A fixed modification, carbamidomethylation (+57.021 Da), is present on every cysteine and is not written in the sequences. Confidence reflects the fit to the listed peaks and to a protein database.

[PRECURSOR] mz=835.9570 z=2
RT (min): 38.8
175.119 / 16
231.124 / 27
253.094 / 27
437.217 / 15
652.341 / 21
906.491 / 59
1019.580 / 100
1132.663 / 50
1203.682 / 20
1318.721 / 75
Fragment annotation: y1 +R 175.12; y8 906.49; y9 +L 1019.58; y10 +I 1132.66; y11 +A 1203.68; y12 +D 1318.72; b6 652.34; internal HD 253.09; internal HDAI 437.22
Likeliest peptide: SKHDAILTTVETTVR (highly likely)
Modified residues: none
Formula: C71H123N21O25
Explained intensity: 93%
Cleavages seen: 6 of 14
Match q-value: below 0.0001
Precursor neutral mass: 1669.899 Da
Order taken from the database: S1-H3, T8-V14

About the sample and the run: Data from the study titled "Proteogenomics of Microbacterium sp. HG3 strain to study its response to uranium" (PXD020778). The biological material was derived from Microbacterium sp. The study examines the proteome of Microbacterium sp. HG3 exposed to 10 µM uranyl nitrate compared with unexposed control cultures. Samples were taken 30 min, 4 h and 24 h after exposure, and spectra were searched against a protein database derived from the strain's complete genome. Sample details: strain: HG3. Digestion was done with trypsin. The peptides were measured on Q Exactive HF.